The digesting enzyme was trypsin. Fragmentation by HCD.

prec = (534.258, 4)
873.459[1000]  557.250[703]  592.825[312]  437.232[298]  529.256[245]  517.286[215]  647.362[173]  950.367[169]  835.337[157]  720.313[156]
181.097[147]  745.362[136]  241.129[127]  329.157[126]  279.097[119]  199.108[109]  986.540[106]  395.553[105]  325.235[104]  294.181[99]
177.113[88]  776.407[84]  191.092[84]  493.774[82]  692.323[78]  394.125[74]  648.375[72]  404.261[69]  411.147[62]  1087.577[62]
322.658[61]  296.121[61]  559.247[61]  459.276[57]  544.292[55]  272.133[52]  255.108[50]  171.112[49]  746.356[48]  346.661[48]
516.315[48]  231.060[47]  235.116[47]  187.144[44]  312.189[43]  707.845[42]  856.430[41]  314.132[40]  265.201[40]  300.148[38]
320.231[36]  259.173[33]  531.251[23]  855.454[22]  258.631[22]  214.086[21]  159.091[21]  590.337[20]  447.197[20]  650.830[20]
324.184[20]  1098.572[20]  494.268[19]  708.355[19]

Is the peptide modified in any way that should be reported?
None to report.

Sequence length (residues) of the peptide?
Length: 18 residues.

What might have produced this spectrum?
1) DRGPMYDDPTLPEGWTRK [99%]

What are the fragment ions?
W immonium at 159.091, int PT-CO at 171.112, int PT-H2O at 181.097, int PT at 199.108, int DD at 231.060, b2-NH3 at 255.108, b2 at 272.133, int YD at 279.097, int PTL-H2O at 294.181, int DPT-H2O at 296.121, int PTL at 312.189, int DPT at 314.132, y5++ at 324.184, b3 at 329.157, int YDD at 394.125, y10+++ at 395.553, y3 at 404.261, y7++ at 437.232, y8++ at 493.774, a5 at 529.256, y9++ at 544.292, b5 at 557.250, y4 at 590.337, y10++ at 592.825, y5 at 647.362, a6 at 692.323, y12++ at 707.845, b6 at 720.313, y6 at 776.407, b7 at 835.337, y7-H2O at 855.454, y7-NH3 at 856.430, y7 at 873.459, b8 at 950.367, y8 at 986.540, y9 at 1087.577

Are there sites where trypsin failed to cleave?
Yes: after R2 and R17 (2 in all).

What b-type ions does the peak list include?
b2, b3, b5, b6, b7 and b8.